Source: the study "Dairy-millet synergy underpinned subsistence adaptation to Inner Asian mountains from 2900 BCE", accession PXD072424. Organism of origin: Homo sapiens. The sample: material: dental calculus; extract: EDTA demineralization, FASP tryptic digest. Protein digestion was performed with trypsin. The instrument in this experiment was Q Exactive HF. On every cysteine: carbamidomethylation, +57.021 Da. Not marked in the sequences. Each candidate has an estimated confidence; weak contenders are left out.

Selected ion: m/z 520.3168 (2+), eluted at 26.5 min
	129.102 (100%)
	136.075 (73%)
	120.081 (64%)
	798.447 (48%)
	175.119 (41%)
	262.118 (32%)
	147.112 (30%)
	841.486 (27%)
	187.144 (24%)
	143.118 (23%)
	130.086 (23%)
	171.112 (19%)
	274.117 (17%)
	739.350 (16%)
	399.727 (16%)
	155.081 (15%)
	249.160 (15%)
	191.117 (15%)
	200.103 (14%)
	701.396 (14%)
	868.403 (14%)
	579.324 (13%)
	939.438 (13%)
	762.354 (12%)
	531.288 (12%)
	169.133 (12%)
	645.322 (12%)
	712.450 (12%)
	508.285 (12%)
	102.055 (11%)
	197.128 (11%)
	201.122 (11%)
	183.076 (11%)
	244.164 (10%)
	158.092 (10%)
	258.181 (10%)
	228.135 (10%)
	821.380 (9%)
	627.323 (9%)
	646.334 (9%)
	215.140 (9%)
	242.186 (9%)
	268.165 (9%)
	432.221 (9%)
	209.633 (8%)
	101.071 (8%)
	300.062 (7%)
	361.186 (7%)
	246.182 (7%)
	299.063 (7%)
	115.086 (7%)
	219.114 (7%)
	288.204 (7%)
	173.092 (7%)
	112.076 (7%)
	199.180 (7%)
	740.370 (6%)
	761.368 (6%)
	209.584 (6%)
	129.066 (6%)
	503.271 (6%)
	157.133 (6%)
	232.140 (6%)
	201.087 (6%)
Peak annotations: y1 = 175.119; y2 = 232.140; y3 = 361.186; y4 = 432.221; y5 = 531.288; y7 = 701.396; y8 = 798.447; y8++ = 399.727; b2 = 242.186; y1-NH3 = 158.092; immonium E = 102.055
Proposed peptides:
#1 KLPGIVAEGR, 99%
Theoretical neutral mass: 1038.6186 Da
Mass error: +0.5 ppm
Protein: Antithrombin-III (SERPINC1, P01008)
Location: 382-391
Protein's organism: Homo sapiens
Precursor neutral mass: 1038.619 Da